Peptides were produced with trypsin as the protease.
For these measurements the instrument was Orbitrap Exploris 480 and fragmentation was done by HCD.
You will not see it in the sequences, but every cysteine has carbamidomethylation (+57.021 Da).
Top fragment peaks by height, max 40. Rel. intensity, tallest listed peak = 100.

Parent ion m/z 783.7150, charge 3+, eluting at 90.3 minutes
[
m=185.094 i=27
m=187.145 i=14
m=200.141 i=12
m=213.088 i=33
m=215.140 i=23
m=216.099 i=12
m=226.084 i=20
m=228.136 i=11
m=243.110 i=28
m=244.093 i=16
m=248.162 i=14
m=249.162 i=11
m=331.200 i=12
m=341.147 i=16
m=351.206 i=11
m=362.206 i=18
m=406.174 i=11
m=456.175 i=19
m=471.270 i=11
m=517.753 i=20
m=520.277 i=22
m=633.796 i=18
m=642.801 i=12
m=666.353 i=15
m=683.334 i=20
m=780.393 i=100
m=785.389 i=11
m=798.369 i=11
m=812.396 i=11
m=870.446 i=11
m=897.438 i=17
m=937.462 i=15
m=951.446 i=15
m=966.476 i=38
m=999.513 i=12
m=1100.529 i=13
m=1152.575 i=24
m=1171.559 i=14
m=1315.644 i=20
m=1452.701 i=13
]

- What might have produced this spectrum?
  1. PDQDQTLVHYSVWPYSASQK [very high]

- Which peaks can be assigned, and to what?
    185.094 a2
  187.145 internal TL-CO
  213.088 b2
  215.140 internal TL
  216.099 internal SQ
  244.093 internal DQ
  341.147 b3
  362.206 y3
  456.175 b4
  517.753 b9^2
  520.277 y5
  633.796 b11-H2O^2
  642.801 b11^2
  683.334 y6
  780.393 y7
  798.369 b7
  897.438 b8
  966.476 y8
  1152.575 y10
  1315.644 y11
  1452.701 y12

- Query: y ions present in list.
  y3, y5, y6, y7, y8, y10, y11 and y12.

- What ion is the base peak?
  Identity of m/z 780.393: y7 - the last 7 residues (PYSASQK), charge 1+.

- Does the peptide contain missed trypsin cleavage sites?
  The peptide contains none.